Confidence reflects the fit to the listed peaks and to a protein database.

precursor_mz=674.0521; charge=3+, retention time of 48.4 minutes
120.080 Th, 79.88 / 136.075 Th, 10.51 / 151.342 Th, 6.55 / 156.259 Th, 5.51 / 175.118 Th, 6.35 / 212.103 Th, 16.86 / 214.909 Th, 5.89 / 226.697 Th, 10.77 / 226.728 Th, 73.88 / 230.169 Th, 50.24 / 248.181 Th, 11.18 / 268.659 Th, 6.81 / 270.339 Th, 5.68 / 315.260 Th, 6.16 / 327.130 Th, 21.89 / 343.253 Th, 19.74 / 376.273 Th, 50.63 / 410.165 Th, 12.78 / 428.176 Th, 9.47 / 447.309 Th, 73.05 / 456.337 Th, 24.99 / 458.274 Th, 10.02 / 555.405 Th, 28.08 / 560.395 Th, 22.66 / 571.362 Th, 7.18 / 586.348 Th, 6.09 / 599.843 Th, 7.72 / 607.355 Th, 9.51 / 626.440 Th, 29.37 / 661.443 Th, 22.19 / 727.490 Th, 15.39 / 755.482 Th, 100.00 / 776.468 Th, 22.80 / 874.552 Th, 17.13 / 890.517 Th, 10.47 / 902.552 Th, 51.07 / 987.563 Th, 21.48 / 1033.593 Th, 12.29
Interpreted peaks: imm F at 120.080; PN internal at 212.103; tag ion at 230.169; a1 at 315.260; PND internal at 327.130; b1 at 343.253; y1 at 376.273; PNDT internal at 428.176; y2 at 447.309; b2 at 456.337; b3 at 555.405; y3 at 560.395; b4 at 626.440; y4 at 661.443; a5 at 727.490; b5 at 755.482; y5 at 776.468; a6 at 874.552; y6 at 890.517; b6 at 902.552; y7 at 987.563; b7 at 1033.593
Match: [TMT6plex]-LLVAEFMPNDTLAK[TMT6plex]
Estimated probability: 99%
Other possibilities: -
Molecular formula: C87[13C]8H156N18[15N]2O25S
Calculated monoisotopic mass: 2019.1480 Da
Error: -6.7 ppm
Matched intensity: 78%
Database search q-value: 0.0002
Neutral mass: 2019.134 Da
Residues whose order the peaks leave open: none

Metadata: The origin of the sample is Arabidopsis thaliana. Sample details: material: whole seedlings. Enzymatic digestion was performed using trypsin. The mass spectrometer used was Q Exactive, with HCD as the fragmentation method.